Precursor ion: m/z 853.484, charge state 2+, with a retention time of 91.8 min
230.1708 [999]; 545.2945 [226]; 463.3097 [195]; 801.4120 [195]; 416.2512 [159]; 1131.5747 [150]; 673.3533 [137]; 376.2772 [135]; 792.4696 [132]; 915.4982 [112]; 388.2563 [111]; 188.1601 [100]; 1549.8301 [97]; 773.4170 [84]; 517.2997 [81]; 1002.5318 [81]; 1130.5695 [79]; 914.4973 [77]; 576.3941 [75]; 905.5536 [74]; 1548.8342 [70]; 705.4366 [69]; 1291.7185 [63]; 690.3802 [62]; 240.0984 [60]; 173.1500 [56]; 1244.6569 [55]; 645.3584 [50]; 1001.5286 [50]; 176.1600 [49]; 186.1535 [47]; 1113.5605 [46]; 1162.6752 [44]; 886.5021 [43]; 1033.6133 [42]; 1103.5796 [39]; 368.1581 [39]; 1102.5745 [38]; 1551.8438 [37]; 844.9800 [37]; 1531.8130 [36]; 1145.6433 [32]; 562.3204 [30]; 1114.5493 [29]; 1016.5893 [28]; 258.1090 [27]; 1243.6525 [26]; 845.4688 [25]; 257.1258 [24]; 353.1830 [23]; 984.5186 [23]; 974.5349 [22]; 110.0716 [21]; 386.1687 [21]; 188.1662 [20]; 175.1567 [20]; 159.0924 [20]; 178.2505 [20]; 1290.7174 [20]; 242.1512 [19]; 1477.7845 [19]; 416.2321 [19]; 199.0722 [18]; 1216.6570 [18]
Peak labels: {"y1 +K[+229.1629]": 376.2772, "y2 +S": 463.3097, "y3 +I": 576.3941, "y4 +E": 705.4366, "y5 +S": 792.4696, "y6 +L": 905.5536, "y7 +Q": 1033.6133, "y9 +EQ": 1290.7174, "b1 +[+229.1629]-W": 416.2512, "b2 +E": 545.2945, "b3 +Q": 673.3533, "b4 +Q": 801.4120, "b5 +L": 914.4973, "b6 +S": 1001.5286, "b7 +E": 1130.5695, "b8 +I": 1243.6525, "y7-NH3": 1016.5893, "a1": 388.2563, "a3": 645.3584, "a4": 773.4170, "a5": 886.5021, "a7": 1102.5745, "int. EQ-H2O": 240.0984, "int. QL": 242.1512, "int. QQ": 257.1258, "int. EQ": 258.1090, "int. EQQ-H2O": 368.1581, "int. EQQ": 386.1687, "imm(W)": 159.0924, "intact tag": 230.1708, "a7 M+1": 1103.5796}
Proposed sequence: [+229.1629]-WEQQLSEISK[+229.1629] (confidence 99%)
Intensity explained: 68%
Protein: DNA topoisomerase 3 (topB, B8FZ29)
Residues: 564-573
Organism: Desulfitobacterium hafniense

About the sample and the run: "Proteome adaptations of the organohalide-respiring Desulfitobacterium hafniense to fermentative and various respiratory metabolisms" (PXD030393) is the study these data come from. Biological source: Desulfitobacterium hafniense DCB-2. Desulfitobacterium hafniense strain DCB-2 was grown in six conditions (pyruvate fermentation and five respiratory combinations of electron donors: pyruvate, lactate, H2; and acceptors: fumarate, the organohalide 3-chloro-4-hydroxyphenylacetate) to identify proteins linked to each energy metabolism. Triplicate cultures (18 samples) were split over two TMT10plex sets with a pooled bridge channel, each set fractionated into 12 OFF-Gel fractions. Sample conditions: strain: DCB-2; material: cells; extract: OFF-Gel peptide fraction; fraction: 02. The protein sample was treated with trypsin for digestion. How were the spectra acquired? On Orbitrap Fusion Lumos, using HCD.